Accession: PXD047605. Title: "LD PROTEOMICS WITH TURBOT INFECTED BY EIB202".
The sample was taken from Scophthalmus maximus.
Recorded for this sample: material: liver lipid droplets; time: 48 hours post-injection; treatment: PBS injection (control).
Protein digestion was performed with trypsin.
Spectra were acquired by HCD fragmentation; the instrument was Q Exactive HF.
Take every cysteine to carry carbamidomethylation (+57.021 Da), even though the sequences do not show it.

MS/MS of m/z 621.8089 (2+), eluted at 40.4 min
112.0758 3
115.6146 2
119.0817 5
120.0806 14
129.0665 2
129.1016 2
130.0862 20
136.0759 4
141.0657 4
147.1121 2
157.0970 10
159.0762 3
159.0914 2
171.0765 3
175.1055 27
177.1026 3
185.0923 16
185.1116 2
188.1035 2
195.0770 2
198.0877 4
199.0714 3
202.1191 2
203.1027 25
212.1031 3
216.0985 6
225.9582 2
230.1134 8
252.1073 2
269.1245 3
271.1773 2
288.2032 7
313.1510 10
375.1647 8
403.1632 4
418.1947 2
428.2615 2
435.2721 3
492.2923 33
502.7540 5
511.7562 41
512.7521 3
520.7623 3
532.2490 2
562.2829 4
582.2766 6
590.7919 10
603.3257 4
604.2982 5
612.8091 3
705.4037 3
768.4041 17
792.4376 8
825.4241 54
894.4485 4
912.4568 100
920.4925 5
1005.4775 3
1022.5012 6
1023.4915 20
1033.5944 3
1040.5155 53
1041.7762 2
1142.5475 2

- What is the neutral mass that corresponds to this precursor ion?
  The calculation (m/z − 1.00728) × 2 returns 1241.603 Da.

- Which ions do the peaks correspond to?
  F immonium 120.0806
a2 175.1055
b2-H2O 185.0923
int. QS-CO 188.1035
int. QS-H2O 198.0877
int. TQ-CO 202.1191
b2 203.1027
int. TQ-H2O 212.1031
int. QS 216.0985
int. TQ 230.1134
y2-NH3 271.1773
y2 288.2032
b3-H2O 313.1510
b4 418.1947
y3 435.2721
y4 492.2923
y9-H2O++ 511.7562
y9++ 520.7623
y10-H2O++ 562.2829
y5-H2O 603.3257
prec-H2O++ 612.8091
y6 768.4041
y7 825.4241
y8-H2O 894.4485
y8 912.4568
y9-H2O 1022.5012
y9-NH3 1023.4915
y9 1040.5155

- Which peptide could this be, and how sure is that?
  TTQSGFEGFLR (prob. 99%)

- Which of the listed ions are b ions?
  b2 and b4.